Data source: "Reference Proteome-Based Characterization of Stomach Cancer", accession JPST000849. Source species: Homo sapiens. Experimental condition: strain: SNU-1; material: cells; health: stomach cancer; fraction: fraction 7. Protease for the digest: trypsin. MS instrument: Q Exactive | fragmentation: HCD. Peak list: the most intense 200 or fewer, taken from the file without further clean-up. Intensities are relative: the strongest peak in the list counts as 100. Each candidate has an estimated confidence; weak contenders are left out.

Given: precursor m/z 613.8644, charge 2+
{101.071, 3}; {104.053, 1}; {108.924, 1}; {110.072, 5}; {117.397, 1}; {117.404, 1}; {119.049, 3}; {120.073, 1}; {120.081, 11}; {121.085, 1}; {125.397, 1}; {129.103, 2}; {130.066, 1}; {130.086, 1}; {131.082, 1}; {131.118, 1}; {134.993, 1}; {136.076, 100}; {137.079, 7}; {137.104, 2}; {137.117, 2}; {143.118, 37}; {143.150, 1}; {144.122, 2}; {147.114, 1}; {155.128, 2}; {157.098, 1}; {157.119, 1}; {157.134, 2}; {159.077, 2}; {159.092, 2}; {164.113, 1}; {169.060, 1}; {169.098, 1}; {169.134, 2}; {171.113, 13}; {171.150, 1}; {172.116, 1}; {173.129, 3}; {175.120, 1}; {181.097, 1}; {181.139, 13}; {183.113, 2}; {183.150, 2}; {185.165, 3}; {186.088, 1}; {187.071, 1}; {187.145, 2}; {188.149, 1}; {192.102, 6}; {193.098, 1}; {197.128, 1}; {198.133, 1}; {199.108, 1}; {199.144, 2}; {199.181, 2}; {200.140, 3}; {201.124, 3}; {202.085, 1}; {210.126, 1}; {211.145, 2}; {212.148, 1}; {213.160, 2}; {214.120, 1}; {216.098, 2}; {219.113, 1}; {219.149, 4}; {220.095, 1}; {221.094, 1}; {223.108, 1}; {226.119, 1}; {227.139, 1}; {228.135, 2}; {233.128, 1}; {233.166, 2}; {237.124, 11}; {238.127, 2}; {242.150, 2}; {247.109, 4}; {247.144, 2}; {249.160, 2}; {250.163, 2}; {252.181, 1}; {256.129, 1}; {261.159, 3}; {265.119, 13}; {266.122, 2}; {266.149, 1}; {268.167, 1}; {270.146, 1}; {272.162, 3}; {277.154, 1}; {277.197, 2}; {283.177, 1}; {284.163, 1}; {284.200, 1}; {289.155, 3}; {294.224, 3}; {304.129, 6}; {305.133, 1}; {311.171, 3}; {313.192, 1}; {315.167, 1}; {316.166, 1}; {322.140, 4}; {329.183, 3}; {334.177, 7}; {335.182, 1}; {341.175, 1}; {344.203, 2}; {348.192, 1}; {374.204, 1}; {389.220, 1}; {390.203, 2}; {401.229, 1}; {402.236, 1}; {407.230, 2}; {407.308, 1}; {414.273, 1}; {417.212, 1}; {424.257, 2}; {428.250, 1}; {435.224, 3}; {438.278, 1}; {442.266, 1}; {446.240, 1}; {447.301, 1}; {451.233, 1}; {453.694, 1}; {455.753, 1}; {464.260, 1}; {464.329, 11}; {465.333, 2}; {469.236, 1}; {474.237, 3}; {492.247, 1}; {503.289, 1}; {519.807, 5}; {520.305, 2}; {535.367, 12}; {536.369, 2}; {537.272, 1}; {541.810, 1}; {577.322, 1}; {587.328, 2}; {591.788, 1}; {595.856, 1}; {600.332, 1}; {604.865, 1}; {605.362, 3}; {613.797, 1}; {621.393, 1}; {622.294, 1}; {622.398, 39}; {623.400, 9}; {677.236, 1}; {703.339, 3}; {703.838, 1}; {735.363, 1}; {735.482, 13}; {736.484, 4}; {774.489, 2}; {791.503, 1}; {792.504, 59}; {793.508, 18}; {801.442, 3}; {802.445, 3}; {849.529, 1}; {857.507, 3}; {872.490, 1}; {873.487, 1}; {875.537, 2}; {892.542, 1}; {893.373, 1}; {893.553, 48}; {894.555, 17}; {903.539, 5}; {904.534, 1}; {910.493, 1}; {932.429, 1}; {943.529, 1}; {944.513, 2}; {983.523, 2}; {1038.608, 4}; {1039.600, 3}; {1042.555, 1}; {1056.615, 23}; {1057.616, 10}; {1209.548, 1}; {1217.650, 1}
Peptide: GIYTGLSAGLLR(+6.02) (secure, 99%)
Modifications: a heavy SILAC label on R12
Calculated mass: 1225.7126 Da
Precursor mass error: +1.3 ppm
Intensity explained: 73%
Bonds covered: 10 of 11
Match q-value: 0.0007
Taxon: Homo sapiens
Measured neutral mass: 1225.714 Da
Residues whose order the peaks leave open: G1-I2
Explained peaks:
  131.082 TG-CO internal
  136.076 imm(Y)
  137.079 imm(Y) M+1
  143.118 a2
  144.122 a2 M+1
  159.077 TG internal
  164.113 y1-NH3
  171.113 b2
  172.116 b2 M+1
  173.129 LS-CO internal
  181.139 y1
  183.113 LS-H2O internal
  201.124 LS internal
  216.098 SAG internal
  237.124 YT-CO internal
  238.127 YT-CO internal M+1
  242.150 AGL internal
  247.109 YT-H2O internal
  249.160 IY-CO internal
  265.119 YT internal
  266.122 YT internal M+1
  272.162 TGL internal
  277.154 IY internal
  277.197 y2-NH3
  284.200 GLL internal
  294.224 y2
  304.129 YTG-H2O internal
  305.133 YTG-H2O internal M+1
  316.166 b3-H2O
  322.140 YTG internal
  329.183 GLSA internal
  334.177 b3
  335.182 b3 M+1
  407.230 a4
  407.308 y3
  417.212 b4-H2O
  435.224 b4
  438.278 y9-H2O++
  447.301 y4-NH3
  464.329 y4
  465.333 y4 M+1
  474.237 b5-H2O
  492.247 b5
  519.807 y10-H2O++
  520.305 y10-H2O++ M+1
  535.367 y5
  536.369 y5 M+1
  604.865 p-H2O++
  622.398 y6
  623.400 y6 M+1
  735.482 y7
  736.484 y7 M+1
  774.489 y8-H2O
  792.504 y8
  793.508 y8 M+1
  875.537 y9-H2O
  893.553 y9
  894.555 y9 M+1
  1038.608 y10-H2O
  1056.615 y10
  1057.616 y10 M+1